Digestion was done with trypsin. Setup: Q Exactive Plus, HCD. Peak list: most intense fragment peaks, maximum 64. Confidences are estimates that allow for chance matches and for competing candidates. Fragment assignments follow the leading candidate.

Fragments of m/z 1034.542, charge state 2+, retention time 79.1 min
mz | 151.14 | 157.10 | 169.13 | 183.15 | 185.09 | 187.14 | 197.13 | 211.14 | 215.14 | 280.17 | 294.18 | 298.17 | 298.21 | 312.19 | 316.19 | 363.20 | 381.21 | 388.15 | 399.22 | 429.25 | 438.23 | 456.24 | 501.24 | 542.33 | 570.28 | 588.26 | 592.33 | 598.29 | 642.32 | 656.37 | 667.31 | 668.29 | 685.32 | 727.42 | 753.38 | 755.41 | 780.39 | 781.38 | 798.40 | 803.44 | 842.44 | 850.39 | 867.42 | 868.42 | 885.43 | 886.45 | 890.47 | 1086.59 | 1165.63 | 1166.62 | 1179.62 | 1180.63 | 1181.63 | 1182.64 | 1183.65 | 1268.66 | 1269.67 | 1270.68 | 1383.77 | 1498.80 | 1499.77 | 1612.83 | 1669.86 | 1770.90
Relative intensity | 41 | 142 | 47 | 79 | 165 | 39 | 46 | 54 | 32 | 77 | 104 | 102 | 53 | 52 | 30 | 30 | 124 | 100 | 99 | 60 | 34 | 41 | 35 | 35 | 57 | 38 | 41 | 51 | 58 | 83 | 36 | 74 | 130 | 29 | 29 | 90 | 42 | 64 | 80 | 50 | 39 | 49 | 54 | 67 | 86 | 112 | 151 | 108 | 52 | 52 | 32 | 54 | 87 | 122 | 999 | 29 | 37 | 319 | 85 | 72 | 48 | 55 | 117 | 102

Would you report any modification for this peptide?
Yes, a SILAC label on K19.

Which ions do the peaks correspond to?
y1+: 151.14
a2+: 157.10
int(PV-CO): 169.13
int(PI-CO): 183.15
b2+: 185.09
int(IT-CO): 187.14
int(PV): 197.13
int(PI): 211.14
int(IT): 215.14
b3-H2O+: 280.17
int(PPV): 294.18
b3+: 298.17
y2+: 298.21
int(PIT): 312.19
b4-H2O+: 381.21
int(TGND): 388.15
b4+: 399.22
y3+: 429.25
b5-H2O+: 438.23
b5+: 456.24
y4+: 542.33
y10++: 592.33
int(PITGND): 598.29
int(PPVSFN): 642.32
y5+: 656.37
b7-H2O+: 667.31
b7-NH3+: 668.29
b7+: 685.32
b8-H2O+: 780.39
b8-NH3+: 781.38
b8+: 798.40
y6+: 803.44
b9-H2O+: 867.42
b9-NH3+: 868.42
b9+: 885.43
y7+: 890.47
y9+: 1086.59
y10-H2O+: 1165.63
y10-NH3+: 1166.62
y10+: 1183.65
y11+: 1270.68
y12+: 1383.77
y13+: 1498.80
y14+: 1612.83
y15+: 1669.86

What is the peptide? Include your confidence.
- SPITGNDLSPPVSFNLMFK[Label:2H(4)], probability 99%

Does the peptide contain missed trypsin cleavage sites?
Count: 0.